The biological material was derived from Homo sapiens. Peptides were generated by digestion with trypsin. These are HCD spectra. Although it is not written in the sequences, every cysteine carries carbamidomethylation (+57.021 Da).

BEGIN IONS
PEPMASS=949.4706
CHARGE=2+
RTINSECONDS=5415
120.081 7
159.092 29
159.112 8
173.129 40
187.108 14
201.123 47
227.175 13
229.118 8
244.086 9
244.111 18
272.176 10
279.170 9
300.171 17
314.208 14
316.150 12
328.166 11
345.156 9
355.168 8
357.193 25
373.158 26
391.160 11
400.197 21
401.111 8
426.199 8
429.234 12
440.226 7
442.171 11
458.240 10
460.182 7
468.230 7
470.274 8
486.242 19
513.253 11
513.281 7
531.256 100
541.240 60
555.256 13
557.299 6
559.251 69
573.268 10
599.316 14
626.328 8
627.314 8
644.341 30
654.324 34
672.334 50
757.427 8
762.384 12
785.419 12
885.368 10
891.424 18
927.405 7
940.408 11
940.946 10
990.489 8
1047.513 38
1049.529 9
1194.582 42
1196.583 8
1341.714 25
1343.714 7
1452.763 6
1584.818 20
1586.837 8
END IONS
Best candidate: SLIDQFFGVEFETTMK(+6.02)
Est. probability: 0.99
Mods: a heavy SILAC label on K16
Chemical formula: C81[13C]6H130N18O27S
Calculated mass: 1896.9275 Da
Matched intensity: 22%
Bonds covered: 9 of 15
Source protein: Ubiquitin carboxyl-terminal hydrolase 14 (USP14, P54578)
Peaks accounted for:
762.38,y6
891.42,y7 +E
990.49,y8 +V
1047.51,y9 +G
1194.58,y10 +F
201.12,b2 +SL
314.21,b3 +I
429.23,b4 +D
557.30,b5 +Q
173.13,a2
391.16,internal DQF
120.08,imm F